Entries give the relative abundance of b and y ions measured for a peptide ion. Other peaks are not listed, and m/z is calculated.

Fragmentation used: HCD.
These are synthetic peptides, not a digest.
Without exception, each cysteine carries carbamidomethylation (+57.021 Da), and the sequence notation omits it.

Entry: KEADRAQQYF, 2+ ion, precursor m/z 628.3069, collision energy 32
166.086	37	y1
258.145	9	b2
329.150	49	y2
400.206	19	b7++
444.209	12	b4
457.208	5	y3
464.236	100	b8++
545.767	88	b9++
600.310	9	b5
671.347	14	b6
799.406	51	b7
812.405	21	y6
927.464	74	b8
998.469	88	y8
1090.528	12	b9
1127.512	91	y9

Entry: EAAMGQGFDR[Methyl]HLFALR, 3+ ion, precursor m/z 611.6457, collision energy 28
175.119	4	y1
201.087	12	b2
272.124	13	b3
359.240	2	y3
463.788	9	y7++
506.309	7	y4
594.835	4	y9++
619.393	4	y5
623.346	36	y10++
687.375	11	y11++
715.886	100	y12++
756.452	2	y6
781.406	42	y13++
816.925	44	y14++
852.444	5	y15++

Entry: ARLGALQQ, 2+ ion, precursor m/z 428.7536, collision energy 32
147.076	66	y1
228.146	8	b2
235.148	1	b5++
275.135	3	y2
291.690	3	b6++
341.230	3	b3
398.251	5	b4
469.288	91	b5
582.372	100	b6
710.431	56	b7

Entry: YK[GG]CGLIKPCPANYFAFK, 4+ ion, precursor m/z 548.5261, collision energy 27
136.074	23	Y immonium
147.113	7	y1
294.181	10	y2
338.179	2	y5++
365.218	19	y3
368.676	5	b5++
406.208	5	b2
412.207	6	b9+++
468.237	1	b11+++
479.245	4	y8++
512.287	25	y4
537.792	1	b8++
542.622	1	y14+++
560.606	2	b13+++
566.239	3	b3
607.787	3	y10++
617.807	100	b9++
623.261	3	b4
671.834	2	y11++
675.350	21	y5
701.852	12	b11++
728.376	3	y12++
736.345	9	b5
758.874	14	b12++
789.393	56	y6
813.429	2	y14++
840.405	4	b13++
849.429	13	b6
860.430	6	y7
957.483	3	y8
1214.566	2	y10

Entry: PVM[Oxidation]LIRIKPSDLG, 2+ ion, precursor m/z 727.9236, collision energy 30
189.123	5	y2
197.128	29	b2
344.164	27	b3
457.248	16	b4
484.310	7	b8++
488.235	100	y5
532.836	8	b9++
570.332	7	b5
576.352	10	b10++
616.330	11	y6
629.863	14	y11++
633.866	62	b11++
679.397	10	y12++
690.408	43	b12++
726.433	9	b6
839.517	15	b7
885.515	15	y8
967.612	73	b8
998.599	11	y9
1111.683	10	y10
1258.719	14	y11

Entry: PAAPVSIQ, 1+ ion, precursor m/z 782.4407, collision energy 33
147.076	42	y1
169.097	28	b2
240.134	73	b3
260.160	13	y2
337.187	46	b4
347.193	16	y3
436.255	40	b5
523.287	36	b6
543.314	100	y5
614.351	19	y6
636.372	7	b7